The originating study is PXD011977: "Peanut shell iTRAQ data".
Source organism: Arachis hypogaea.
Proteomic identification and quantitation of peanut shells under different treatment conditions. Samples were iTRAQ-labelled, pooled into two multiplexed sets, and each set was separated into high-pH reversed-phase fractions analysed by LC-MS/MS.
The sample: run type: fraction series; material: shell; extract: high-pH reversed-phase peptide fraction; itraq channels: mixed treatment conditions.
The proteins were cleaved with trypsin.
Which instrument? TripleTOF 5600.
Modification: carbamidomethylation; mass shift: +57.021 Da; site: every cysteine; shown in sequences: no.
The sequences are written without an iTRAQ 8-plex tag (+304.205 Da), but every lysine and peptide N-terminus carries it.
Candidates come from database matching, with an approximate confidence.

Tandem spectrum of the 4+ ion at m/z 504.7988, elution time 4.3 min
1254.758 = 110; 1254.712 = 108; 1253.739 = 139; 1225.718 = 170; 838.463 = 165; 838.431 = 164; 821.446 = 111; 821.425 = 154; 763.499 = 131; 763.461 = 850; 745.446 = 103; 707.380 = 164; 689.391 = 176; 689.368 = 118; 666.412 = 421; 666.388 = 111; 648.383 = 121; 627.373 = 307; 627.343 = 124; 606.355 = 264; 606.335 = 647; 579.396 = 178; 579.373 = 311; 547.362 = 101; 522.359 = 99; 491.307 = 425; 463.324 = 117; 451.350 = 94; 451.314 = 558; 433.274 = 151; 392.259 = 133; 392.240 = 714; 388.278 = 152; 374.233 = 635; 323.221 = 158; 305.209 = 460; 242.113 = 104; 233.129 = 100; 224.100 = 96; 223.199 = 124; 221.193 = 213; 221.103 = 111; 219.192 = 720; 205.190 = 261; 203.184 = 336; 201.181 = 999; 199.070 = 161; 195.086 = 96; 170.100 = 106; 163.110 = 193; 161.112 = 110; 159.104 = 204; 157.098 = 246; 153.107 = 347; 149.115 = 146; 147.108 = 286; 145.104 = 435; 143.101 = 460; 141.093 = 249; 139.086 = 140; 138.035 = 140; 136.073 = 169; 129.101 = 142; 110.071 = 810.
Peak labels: [(451.314, "y1 +K"), (522.359, "y2 +A"), (579.373, "y3 +G"), (666.412, "y4 +S"), (763.461, "y5 +P"), (392.240, "b1 +S"), (491.307, "b2 +V"), (606.335, "b3 +D"), (707.380, "b4 +T"), (821.425, "b5 +N"), (1253.739, "b6 +K"), (627.373, "b6^2"), (648.383, "y4-H2O"), (745.446, "y5-H2O"), (689.368, "b4-H2O"), (463.324, "a2"), (224.100, "internal-PSG-H2O"), (242.113, "internal-PSG"), (305.209, "intact tag")]
First choice: SVDTNKPSGAK (prob. 99%)
Molecular formula: C66[13C]21H150N23[15N]3O27
Theoretical neutral mass: 2015.1779 Da
Error: -5.9 ppm
Bond coverage: 10 of 10
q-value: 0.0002
From protein: Large ribosomal subunit protein uL1c (Ahy_B03g067465, A0A445A701)
Position in protein: 315-325
Taxon: Arachis hypogaea
Neutral mass: 2015.166 Da
Order taken from the database: none